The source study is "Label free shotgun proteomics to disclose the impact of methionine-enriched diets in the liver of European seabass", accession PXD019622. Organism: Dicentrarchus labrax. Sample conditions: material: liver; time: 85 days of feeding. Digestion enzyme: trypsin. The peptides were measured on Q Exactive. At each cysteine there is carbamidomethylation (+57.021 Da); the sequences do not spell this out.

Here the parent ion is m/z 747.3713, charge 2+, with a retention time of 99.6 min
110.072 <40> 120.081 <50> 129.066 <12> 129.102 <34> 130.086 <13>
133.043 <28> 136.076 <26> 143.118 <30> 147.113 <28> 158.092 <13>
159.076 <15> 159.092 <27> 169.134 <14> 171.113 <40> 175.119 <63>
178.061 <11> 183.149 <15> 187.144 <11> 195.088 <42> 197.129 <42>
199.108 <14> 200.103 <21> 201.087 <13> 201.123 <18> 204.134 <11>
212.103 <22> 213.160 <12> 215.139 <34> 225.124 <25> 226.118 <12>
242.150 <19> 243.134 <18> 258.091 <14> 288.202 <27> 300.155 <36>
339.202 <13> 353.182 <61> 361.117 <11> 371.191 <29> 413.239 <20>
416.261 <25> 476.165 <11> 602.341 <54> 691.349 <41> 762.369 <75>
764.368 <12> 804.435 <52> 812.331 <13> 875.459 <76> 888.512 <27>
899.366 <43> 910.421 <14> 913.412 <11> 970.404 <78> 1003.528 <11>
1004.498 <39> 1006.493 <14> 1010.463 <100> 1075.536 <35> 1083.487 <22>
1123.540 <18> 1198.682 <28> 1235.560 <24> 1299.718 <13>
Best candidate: ELQLPCMSSLTSK
Assignment confidence: 90%
Close rivals: n/a
Modifications: only the fixed ones
Monoisotopic mass: 1492.7266 Da
Precursor error: +1.0 ppm
Bond coverage: 5 of 12
Source protein: E3 ubiquitin-protein ligase HUWE1 (huwe1, A0A8C4I1S7)
Measured neutral mass: 1492.728 Da
Order taken from the database: E1-L2, C6-S12
Assignments:
  147.11 y1
  913.41 y8
  1010.46 y9
  1123.54 y10
  243.13 b2
  371.19 b3
  129.10 y1-H2O
  130.09 y1-NH3
  225.12 b2-H2O
  353.18 b3-H2O
  215.14 a2
  133.04 imm. C(cam)